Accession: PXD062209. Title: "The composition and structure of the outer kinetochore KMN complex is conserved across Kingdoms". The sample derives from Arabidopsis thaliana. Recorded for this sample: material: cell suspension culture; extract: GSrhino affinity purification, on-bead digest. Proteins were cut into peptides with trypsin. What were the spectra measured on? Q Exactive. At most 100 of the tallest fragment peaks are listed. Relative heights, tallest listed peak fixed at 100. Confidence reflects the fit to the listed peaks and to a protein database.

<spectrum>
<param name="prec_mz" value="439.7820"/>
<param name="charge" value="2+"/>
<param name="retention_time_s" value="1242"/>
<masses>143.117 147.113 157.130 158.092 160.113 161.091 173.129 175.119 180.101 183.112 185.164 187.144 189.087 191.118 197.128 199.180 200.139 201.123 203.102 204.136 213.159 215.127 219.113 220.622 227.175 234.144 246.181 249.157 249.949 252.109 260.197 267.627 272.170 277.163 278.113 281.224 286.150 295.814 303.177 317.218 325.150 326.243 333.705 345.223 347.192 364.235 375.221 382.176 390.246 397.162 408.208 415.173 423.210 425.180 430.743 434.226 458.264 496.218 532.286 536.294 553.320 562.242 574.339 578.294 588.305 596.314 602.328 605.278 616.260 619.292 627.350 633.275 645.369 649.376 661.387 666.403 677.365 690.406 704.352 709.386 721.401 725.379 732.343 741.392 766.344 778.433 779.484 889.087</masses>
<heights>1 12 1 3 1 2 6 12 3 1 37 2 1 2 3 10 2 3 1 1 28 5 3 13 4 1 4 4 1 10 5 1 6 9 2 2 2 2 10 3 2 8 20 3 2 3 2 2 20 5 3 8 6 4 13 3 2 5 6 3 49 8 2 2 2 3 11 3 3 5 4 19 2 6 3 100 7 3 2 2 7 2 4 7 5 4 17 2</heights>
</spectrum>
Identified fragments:
m/z 175.119: y1
m/z 303.177: y2
m/z 553.320: y4
m/z 277.163: y4++
m/z 666.403: y5
m/z 333.705: y5++
m/z 779.484: y6
m/z 390.246: y6++
m/z 213.159: b2
m/z 326.243: b3
m/z 158.092: y1-NH3
m/z 286.150: y2-NH3
m/z 423.210: y3-NH3
m/z 536.294: y4-NH3
m/z 649.376: y5-NH3
m/z 185.164: a2
m/z 199.180: internal LL-CO
m/z 227.175: internal LL
m/z 364.235: internal LIH
Sequence: VLLIHQR
Reliability: 90%
Other possibilities: -
Molecular formula: C40H71N13O9
Intensity explained: 56%
Backbone bonds with an ion: 5 of 6
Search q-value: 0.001
Another precursor seems to contribute: HNYFAVK (2+, m/z 439.73): y1 147.113, y2 246.181, b2 252.109, y3 317.218, b3 415.173, b4 562.242, y5 627.350, b5 633.275, b6 732.343, y6 741.392